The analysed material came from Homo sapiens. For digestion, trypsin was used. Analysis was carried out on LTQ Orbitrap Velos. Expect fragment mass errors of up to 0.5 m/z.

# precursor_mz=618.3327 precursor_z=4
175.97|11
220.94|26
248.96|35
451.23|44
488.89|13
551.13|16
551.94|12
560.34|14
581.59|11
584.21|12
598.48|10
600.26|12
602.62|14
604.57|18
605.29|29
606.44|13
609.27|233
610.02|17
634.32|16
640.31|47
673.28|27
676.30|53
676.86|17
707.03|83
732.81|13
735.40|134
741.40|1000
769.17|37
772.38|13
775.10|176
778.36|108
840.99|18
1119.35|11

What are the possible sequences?
FTCTVTHTDLPSPLKQTISRPK
Probability: 99%

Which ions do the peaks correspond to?
676.30  y(12)^2
451.23  y(12)^3
707.03  y(19)^3
741.40  y(20)^3
775.10  y(21)^3
248.96  b(2)
609.27  b(11)^2
735.40  y(20)-H2O^3
220.94  a(2)

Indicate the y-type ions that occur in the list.
y12, y19, y20 and y21.

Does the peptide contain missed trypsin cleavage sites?
After K15; 1 in total.

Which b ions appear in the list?
b2 and b11.